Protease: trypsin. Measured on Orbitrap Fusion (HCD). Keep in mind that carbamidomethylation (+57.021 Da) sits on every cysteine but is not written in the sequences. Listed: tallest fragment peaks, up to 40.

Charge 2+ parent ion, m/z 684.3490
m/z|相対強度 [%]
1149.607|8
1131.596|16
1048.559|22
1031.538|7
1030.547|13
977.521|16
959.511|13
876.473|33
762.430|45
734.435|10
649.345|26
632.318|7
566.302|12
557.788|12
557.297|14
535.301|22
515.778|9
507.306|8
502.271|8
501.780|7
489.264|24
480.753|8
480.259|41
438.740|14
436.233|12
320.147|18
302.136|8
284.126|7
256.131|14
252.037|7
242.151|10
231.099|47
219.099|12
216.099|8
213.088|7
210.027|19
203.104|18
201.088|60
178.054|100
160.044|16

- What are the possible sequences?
  LQGHVNINTATEA
Estimated confidence: almost certain
Not ruled out: none

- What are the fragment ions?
  201.088 is y2-18, 203.104 is internal-TE-28, 213.088 is internal-TE-18, 216.099 is internal-NT, 219.099 is y2, 231.099 is internal-TE, 242.151 is b2, 302.136 is y3-18, 320.147 is y3, 436.233 is b4, 438.740 is b8^2, 480.259 is b9-18^2, 480.753 is b9-17^2, 489.264 is b9^2, 507.306 is a5, 515.778 is b10-18^2, 535.301 is b5, 566.302 is b11-18^2, 632.318 is b6-17, 649.345 is b6, 734.435 is a7, 762.430 is b7, 876.473 is b8, 959.511 is b9-18, 977.521 is b9, 1030.547 is b10-18, 1031.538 is b10-17, 1048.559 is b10, 1131.596 is b11-18, 1149.607 is b11